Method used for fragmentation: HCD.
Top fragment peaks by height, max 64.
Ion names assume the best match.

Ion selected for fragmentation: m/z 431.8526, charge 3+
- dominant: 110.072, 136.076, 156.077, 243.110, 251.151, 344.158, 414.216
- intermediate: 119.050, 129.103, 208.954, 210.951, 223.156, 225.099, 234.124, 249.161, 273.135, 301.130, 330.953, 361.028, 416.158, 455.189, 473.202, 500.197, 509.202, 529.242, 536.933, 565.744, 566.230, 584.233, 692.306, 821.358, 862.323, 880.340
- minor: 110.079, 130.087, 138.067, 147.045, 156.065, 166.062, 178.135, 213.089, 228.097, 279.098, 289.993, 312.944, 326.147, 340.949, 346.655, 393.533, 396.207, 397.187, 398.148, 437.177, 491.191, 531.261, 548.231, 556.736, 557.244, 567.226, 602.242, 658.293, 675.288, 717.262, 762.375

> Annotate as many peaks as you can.
136.076 is Y immonium; 156.077 is y1; 110.072 is H immonium; 251.151 is int(LH); 344.158 is y3; 243.110 is y2; 414.216 is b3; 509.202 is y8(2+); 880.340 is y7; 692.306 is b5; 455.189 is y4-18; 416.158 is int(HYD); 529.242 is int(LHYD); 584.233 is y5-18; 473.202 is y4; 225.099 is y2-18; 565.744 is y9(2+); 301.130 is int(HY); 223.156 is int(LH-28); 500.197 is y8-18(2+); 862.323 is y7-18; 249.161 is a2; 821.358 is b6; 273.135 is int(HY-28); 346.655 is b5(2+); 396.207 is b3-18; 326.147 is y3-18; 556.736 is y9-18(2+); 279.098 is int(YD); 138.067 is y1-18; 602.242 is y5; 228.097 is y4-18(2+)

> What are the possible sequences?
YLHYDEETSH
Estimated probability: 99%
Not ruled out: none found